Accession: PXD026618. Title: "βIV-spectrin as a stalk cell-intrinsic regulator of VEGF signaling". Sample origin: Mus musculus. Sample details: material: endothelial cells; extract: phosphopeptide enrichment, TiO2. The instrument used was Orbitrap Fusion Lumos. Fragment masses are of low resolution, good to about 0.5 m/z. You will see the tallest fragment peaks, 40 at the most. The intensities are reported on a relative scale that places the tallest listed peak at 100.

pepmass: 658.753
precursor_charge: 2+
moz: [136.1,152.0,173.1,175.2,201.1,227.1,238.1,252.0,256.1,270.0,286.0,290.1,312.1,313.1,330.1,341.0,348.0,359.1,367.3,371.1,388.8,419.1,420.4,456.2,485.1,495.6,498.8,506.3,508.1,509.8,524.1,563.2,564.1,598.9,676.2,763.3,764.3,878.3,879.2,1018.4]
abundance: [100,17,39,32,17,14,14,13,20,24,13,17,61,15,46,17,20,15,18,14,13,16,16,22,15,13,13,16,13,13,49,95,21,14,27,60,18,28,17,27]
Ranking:
1. AES(+79.97)ADSLGSEDR (confidence 99%)
Species: Mus musculus
Stretches of unproven order: A1-E2, S3-A4
Peaks accounted for: 563.2 [y5], 763.3 [y7], 173.1 [a2], 175.2 [y1], 878.3 [y8], 676.2 [y6], 1018.4 [y10-H3PO4], 270.0 [b3-H3PO4], 456.2 [b5-H3PO4], 564.1 [y5 iso1], 764.3 [y7 iso1], 290.1 [y2], 341.0 [b4-H3PO4], 201.1 [b2], 879.2 [y8 iso1], 506.3 [y4], 419.1 [y3], 509.8 [y10-H3PO4++]